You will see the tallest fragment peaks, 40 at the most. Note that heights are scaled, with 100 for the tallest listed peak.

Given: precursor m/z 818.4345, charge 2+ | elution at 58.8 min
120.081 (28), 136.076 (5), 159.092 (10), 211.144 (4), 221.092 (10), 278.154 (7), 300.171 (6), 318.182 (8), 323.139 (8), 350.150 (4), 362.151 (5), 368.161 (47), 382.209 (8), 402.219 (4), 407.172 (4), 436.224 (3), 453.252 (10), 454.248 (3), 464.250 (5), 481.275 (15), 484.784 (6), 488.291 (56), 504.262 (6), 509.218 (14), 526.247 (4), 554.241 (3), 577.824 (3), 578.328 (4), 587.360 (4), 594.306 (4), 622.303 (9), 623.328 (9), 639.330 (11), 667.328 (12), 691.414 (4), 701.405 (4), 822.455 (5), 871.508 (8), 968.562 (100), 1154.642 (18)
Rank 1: YGFLWPGLNVPLMK picked at isotope +1 (90%)
Elemental formula: C81H119N17O17S
Monoisotopic mass: 1633.8691 Da
Explained intensity: 81%
Taxon: Homo sapiens
Residues whose order the peaks leave open: Y1-G2, G7-L8, P11-L12, M13-K14
Assigned peaks: 120.081 = F immonium; 136.076 = Y immonium; 159.092 = W immonium; 211.144 = int. PL; 221.092 = b(2)+; 278.154 = y(2)+; 300.171 = int. LW; 318.182 = int. GFL; 350.150 = b(3)-H2O+; 368.161 = b(3)+; 382.209 = int. PGLN; 454.248 = int. LWPG; 481.275 = int. PGLNV; 484.784 = y(9)++; 488.291 = y(4)+; 504.262 = int. GFLW; 577.824 = y(10)++; 578.328 = int. PGLNVP; 587.360 = y(5)+; 639.330 = a(5)+; 667.328 = b(5)+; 701.405 = y(6)+; 871.508 = y(8)+; 968.562 = y(9)+; 1154.642 = y(10)+

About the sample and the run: The sample material stems from Homo sapiens. Enzyme used for proteolysis: trypsin. For these spectra the fragmentation method was HCD.